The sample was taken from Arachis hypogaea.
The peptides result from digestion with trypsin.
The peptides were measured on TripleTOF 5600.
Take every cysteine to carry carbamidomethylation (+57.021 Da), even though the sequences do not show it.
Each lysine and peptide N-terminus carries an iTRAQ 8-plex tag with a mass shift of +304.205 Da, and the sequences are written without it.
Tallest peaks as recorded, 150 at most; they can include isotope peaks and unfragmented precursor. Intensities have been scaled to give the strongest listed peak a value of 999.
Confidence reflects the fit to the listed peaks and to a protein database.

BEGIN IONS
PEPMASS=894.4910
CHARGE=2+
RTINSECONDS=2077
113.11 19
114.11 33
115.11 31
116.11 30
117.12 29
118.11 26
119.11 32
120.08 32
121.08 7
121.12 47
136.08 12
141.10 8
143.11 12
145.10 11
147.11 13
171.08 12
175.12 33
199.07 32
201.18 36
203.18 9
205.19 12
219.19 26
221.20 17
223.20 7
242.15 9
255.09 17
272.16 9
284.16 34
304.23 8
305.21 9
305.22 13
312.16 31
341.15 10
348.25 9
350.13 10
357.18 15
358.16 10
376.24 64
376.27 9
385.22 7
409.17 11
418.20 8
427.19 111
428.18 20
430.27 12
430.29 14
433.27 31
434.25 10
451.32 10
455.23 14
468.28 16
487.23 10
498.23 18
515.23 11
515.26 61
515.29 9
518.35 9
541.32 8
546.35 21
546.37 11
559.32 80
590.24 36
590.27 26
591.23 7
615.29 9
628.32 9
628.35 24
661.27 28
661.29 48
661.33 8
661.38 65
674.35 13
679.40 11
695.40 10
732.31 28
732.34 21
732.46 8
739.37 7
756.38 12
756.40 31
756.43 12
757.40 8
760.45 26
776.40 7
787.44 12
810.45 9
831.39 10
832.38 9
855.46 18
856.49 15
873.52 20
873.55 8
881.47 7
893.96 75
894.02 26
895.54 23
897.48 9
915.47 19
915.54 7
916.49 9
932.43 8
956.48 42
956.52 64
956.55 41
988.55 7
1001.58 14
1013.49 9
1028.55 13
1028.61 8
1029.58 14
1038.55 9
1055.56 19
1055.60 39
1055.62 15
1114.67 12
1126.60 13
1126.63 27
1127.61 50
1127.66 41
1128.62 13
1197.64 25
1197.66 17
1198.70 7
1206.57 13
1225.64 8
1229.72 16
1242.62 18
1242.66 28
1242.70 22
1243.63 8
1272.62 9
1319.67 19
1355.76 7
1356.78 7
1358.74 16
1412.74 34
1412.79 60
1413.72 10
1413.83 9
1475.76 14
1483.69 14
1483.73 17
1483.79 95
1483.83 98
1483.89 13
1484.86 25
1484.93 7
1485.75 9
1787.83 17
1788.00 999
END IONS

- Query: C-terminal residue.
  Arginine, i.e. R.

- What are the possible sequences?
  AGIN[+0.9840]VIQIDEAALR - 99%

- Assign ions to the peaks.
  reporter ion	113.11
reporter ion	114.11
reporter ion	115.11
reporter ion	116.11
reporter ion	117.12
reporter ion	118.11
reporter ion	119.11
y1	175.12
a1	348.25
internal QID	357.18
internal IDE	358.16
b1	376.24
y7-H2O^2	385.22
y4	430.29
b2	433.27
a3	518.35
y5-H2O	541.32
b3	546.35
y5	559.32
b4	661.38
y6	674.35
a5	732.46
b5	760.45
y7	787.44
b6-NH3	856.49
b6	873.52
y8-H2O	897.48
y8	915.47
b7	1001.58
y9	1028.55
b8	1114.67
y10	1127.66
y11-NH3	1225.64
b9	1229.72
y11	1242.66
y12	1355.76
y12 13C	1356.78
b10	1358.74
b11-NH3	1412.74
y13	1412.79
b12-NH3	1483.79
parent	1788.00

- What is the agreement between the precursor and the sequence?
  From the calculated m/z, 894.5121, an error of -23.5 ppm follows.